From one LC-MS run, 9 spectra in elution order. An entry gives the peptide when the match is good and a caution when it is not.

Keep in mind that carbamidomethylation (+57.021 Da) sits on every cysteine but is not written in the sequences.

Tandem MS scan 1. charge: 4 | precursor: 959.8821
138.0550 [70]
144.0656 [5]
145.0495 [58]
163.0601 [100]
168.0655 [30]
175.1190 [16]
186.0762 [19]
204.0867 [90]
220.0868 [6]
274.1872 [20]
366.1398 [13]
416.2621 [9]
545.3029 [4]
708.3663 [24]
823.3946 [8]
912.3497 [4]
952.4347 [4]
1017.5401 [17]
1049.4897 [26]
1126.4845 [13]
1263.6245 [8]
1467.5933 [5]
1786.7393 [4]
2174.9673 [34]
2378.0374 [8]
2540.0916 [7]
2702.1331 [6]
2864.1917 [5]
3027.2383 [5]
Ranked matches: {"YRCN[Glycan:HexNAc2Hex9]DTIPEDYEIQR": 0.90}
Calculated monoisotopic mass: 3835.5134 Da
Intensity explained: 62%
Peak annotations: 204.0867: oxonium HexNAc; 138.0550: oxonium HexNAc fragment; 2174.9673: Y1; 168.0655: oxonium HexNAc-2H2O; 1049.4897: y8; 708.3663: y5; 186.0762: oxonium HexNAc-H2O; 175.1190: y1; 366.1398: oxonium HexHexNAc; 416.2621: y3; 823.3946: y6; 1263.6245: y10; 2378.0374: Y2; 2540.0916: Y3; 2702.1331: Y4; 2864.1917: Y5; 144.0656: oxonium HexNAc fragment; 545.3029: y4; 952.4347: y7

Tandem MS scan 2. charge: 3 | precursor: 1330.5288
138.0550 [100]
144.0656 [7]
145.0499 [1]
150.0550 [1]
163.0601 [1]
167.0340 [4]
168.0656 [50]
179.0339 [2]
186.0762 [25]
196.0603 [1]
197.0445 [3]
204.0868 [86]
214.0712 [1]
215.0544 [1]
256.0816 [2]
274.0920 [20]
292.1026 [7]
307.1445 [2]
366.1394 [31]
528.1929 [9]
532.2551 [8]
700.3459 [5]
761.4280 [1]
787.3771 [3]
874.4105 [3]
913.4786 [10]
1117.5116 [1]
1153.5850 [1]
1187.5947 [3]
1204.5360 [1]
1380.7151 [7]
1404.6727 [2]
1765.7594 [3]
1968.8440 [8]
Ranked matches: {"LSCNSSGWSSPAPQCK carrying about 2223 Da of N-glycan of unsettled composition, taking the precursor as the M+1 isotope peak": 0.90}
Peak annotations: 138.0550: oxonium HexNAc fragment; 204.0868: oxonium HexNAc; 168.0656: oxonium HexNAc-2H2O; 366.1394: oxonium HexHexNAc; 186.0762: oxonium HexNAc-H2O; 528.1929: oxonium Hex2HexNAc; 532.2551: y4; 1968.8440: Y1; 144.0656: oxonium HexNAc fragment; 700.3459: y6; 1765.7594: Y0; 874.4105: y8; 787.3771: y7; 307.1445: y2; 1117.5116: y10; 1204.5360: y11

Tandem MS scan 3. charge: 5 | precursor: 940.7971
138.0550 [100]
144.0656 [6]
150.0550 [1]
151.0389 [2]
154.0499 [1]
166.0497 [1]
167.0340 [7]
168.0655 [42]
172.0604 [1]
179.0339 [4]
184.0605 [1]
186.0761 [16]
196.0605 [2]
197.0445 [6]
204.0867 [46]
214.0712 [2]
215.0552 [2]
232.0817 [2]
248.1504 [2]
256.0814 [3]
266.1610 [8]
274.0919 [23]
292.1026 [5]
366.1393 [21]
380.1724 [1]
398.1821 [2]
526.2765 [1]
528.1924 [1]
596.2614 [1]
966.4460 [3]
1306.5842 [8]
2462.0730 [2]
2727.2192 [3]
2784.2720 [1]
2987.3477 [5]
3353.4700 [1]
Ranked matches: unknown

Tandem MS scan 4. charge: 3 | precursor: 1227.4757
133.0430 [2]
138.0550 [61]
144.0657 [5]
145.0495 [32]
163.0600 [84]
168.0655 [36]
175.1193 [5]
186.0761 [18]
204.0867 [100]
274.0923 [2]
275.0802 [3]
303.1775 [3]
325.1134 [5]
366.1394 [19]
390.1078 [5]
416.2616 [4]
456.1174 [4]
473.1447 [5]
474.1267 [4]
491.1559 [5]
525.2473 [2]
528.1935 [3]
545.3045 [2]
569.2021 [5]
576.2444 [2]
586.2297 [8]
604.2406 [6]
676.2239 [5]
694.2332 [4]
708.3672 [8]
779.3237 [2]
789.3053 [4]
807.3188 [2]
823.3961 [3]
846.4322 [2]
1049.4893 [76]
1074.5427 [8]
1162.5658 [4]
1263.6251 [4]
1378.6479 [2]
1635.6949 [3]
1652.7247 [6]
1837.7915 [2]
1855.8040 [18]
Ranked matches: {"CN[Glycan:HexNAc2Hex10]DTIPEDYEIQR at M+1": 0.90}
Calculated monoisotopic mass: 3678.4018 Da
Intensity explained: 72%
Peak annotations: 204.0867: oxonium HexNAc; 1049.4893: y8; 138.0550: oxonium HexNAc fragment; 168.0655: oxonium HexNAc-2H2O; 366.1394: oxonium HexHexNAc; 1855.8040: Y1; 186.0761: oxonium HexNAc-H2O; 708.3672: y5; 586.2297: b5-H2O; 1652.7247: Y0; 604.2406: b5; 473.1447: b4-H2O; 175.1193: y1; 144.0657: oxonium HexNAc fragment; 390.1078: b3; 491.1559: b4; 474.1267: b4-NH3; 416.2616: y3; 1162.5658: y9; 1263.6251: y10; 528.1935: oxonium Hex2HexNAc; 275.0802: b2; 823.3961: y6; 303.1775: y2; 1378.6479: y11; 525.2473: y8++; 545.3045: y4; 576.2444: a5; 133.0430: a1

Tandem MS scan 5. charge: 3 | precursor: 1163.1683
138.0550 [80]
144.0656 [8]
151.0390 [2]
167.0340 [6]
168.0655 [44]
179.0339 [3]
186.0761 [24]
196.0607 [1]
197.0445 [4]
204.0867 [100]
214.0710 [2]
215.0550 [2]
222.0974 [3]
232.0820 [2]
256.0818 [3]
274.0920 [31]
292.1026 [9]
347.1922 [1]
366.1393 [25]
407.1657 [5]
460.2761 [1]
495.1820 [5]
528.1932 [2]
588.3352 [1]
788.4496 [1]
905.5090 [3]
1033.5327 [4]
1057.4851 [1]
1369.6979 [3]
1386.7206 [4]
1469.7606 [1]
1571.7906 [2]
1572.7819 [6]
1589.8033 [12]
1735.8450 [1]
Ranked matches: {"QELN[Glycan:HexNAc5Hex4Fuc1NeuAc1]NSLQLAEK": 0.90}
Calculated monoisotopic mass: 3486.4765 Da
Intensity explained: 86%
Peak annotations: 204.0867: oxonium HexNAc; 138.0550: oxonium HexNAc fragment; 168.0655: oxonium HexNAc-2H2O; 274.0920: oxonium NeuAc-H2O; 366.1393: oxonium HexHexNAc; 186.0761: oxonium HexNAc-H2O; 1589.8033: Y1; 292.1026: oxonium NeuAc; 144.0656: oxonium HexNAc fragment; 1386.7206: Y0; 528.1932: oxonium Hex2HexNAc; 588.3352: y5; 788.4496: y7; 1735.8450: Y1+Fuc; 460.2761: y4; 347.1922: y3

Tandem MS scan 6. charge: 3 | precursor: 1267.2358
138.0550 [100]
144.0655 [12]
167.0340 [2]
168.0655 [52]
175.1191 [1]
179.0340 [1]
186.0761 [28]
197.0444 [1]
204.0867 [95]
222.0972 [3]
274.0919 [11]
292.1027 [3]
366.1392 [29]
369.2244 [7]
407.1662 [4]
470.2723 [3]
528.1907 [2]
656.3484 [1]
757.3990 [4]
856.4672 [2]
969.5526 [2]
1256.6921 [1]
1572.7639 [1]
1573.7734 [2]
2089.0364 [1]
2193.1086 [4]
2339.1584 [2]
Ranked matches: {"FINETESTVIVTWTPPR with an N-glycan of about 1810 Da, composition not settled": 0.90}
Peak annotations: 138.0550: oxonium HexNAc fragment; 204.0867: oxonium HexNAc; 168.0655: oxonium HexNAc-2H2O; 366.1392: oxonium HexHexNAc; 186.0761: oxonium HexNAc-H2O; 144.0655: oxonium HexNAc fragment; 369.2244: y3; 2193.1086: Y1; 757.3990: y6; 470.2723: y4; 969.5526: y8; 856.4672: y7; 2339.1584: Y1+Fuc; 528.1907: oxonium Hex2HexNAc; 1256.6921: y11; 175.1191: y1; 656.3484: y5

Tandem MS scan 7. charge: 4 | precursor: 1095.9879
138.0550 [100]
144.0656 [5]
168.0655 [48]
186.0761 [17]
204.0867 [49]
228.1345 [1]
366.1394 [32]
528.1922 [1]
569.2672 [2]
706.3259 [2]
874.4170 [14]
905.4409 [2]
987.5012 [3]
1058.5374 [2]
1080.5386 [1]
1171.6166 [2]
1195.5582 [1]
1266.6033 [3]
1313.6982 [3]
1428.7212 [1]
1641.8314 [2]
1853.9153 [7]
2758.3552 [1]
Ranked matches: no reliable match

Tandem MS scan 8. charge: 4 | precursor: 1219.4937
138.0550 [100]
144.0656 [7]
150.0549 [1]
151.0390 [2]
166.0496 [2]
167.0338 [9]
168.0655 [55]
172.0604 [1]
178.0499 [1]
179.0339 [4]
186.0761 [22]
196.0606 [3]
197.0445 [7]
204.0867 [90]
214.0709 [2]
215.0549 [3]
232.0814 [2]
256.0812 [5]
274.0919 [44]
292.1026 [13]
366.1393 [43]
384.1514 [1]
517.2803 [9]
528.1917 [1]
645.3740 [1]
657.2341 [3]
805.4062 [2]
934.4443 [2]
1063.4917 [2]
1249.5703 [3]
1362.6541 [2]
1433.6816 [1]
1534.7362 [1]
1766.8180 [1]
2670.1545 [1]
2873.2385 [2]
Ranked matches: {"ESQGVCN[Glycan:HexNAc4Hex5NeuAc2]ETMTALWEECKPCLK": 0.90}
Calculated monoisotopic mass: 4873.9318 Da
Intensity explained: 90%
Peak annotations: 138.0550: oxonium HexNAc fragment; 204.0867: oxonium HexNAc; 168.0655: oxonium HexNAc-2H2O; 274.0919: oxonium NeuAc-H2O; 366.1393: oxonium HexHexNAc; 186.0761: oxonium HexNAc-H2O; 292.1026: oxonium NeuAc; 517.2803: y4; 144.0656: oxonium HexNAc fragment; 1249.5703: y9; 657.2341: oxonium HexHexNAcNeuAc; 1063.4917: y8; 934.4443: y7; 1362.6541: y10; 2873.2385: Y1; 805.4062: y6; 1534.7362: y12; 384.1514: b4-H2O; 1766.8180: y14; 645.3740: y5; 1433.6816: y11; 2670.1545: Y0; 528.1917: oxonium Hex2HexNAc

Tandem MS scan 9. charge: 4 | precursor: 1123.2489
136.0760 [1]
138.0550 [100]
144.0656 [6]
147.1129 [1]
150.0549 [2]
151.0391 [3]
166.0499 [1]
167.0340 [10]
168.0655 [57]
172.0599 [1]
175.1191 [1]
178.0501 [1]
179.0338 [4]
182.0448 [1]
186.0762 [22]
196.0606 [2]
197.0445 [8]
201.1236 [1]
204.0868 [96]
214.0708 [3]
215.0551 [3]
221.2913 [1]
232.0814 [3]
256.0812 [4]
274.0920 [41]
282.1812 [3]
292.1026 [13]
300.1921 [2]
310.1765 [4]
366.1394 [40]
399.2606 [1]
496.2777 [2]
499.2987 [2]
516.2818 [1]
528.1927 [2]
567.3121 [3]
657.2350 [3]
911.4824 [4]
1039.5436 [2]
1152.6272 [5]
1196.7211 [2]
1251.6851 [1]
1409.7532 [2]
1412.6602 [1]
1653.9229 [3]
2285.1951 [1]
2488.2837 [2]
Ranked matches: {"VTVVYAEN[Glycan:HexNAc4Hex5NeuAc2]GTVLQGSTVASVYK": 0.90}
Calculated monoisotopic mass: 4488.9675 Da
Intensity explained: 88%
Peak annotations: 138.0550: oxonium HexNAc fragment; 204.0868: oxonium HexNAc; 168.0655: oxonium HexNAc-2H2O; 274.0920: oxonium NeuAc-H2O; 366.1394: oxonium HexHexNAc; 186.0762: oxonium HexNAc-H2O; 292.1026: oxonium NeuAc; 144.0656: oxonium HexNAc fragment; 1152.6272: y11; 911.4824: y9; 310.1765: y2; 567.3121: y5; 282.1812: b3-H2O; 657.2350: oxonium HexHexNAcNeuAc; 2488.2837: Y1; 496.2777: y4; 1039.5436: y10; 528.1927: oxonium Hex2HexNAc; 1409.7532: y14; 300.1921: b3; 201.1236: b2; 1251.6851: y12; 399.2606: b4; 136.0760: imm(Y); 2285.1951: Y0; 147.1129: y1

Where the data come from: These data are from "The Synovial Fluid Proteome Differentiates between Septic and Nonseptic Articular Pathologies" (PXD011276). The sample derives from Equus caballus. Synovial fluid treated with hyaluronidase, low-abundance proteins enriched with ProteoMiner beads, on-bead trypsin digestion with RapiGest; nano-LC C18 2 h gradient, Q Exactive HF positive DDA top12 HCD; Progenesis QI label-free quantification. Sample conditions: material: synovial fluid; health: osteochondrosis; extract: ProteoMiner low-abundance protein enrichment, on-bead tryptic digest. The peptides come from proteins digested with trypsin.